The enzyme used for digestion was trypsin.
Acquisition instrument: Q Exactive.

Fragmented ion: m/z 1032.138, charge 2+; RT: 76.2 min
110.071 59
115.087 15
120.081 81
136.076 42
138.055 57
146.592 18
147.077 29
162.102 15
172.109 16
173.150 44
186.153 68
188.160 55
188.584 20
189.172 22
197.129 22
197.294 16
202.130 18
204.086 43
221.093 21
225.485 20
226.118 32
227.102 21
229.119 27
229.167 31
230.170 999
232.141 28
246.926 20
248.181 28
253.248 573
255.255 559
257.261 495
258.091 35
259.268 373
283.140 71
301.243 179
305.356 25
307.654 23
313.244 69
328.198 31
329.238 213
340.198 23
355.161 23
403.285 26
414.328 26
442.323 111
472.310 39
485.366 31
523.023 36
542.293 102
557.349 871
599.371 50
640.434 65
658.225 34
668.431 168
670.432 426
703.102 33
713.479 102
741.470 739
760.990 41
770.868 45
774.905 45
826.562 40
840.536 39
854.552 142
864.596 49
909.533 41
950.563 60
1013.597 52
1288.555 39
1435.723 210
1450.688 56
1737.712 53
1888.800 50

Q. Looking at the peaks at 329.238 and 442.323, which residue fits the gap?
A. With a residue mass of 113.084, leucine or isoleucine (L/I) matches the gap of 113.085.

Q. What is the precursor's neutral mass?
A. It comes to 2062.261 Da, via (m/z − 1.00728) × 2.

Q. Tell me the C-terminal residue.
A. Glutamine, Q.

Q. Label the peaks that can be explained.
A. 147.077 y1 +Q, 542.293 y5, 1013.597 y7 +NK[TMT6plex], 329.238 b1 +[TMT6plex]-V, 442.323 b2 +L, 557.349 b3 +D, 670.432 b4 +L, 741.470 b5 +A, 854.552 b6 +I, 301.243 a1, 414.328 a2, 713.479 a5, 826.562 a6, 283.140 internal PGQ, 668.431 internal PVNK[TMT6plex], 230.170 tag ion

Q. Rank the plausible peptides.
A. [TMT6plex]-VLDLAIPVNK[TMT6plex]PGQLQ - firm, 99%

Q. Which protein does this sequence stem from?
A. Provicilin (P02854, Pisum sativum), residues 133 to 147 (shared; other genes: 6).

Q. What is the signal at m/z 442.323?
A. m/z 442.323 is identified as b2, representing the first 2 residues (VL), charge 1+.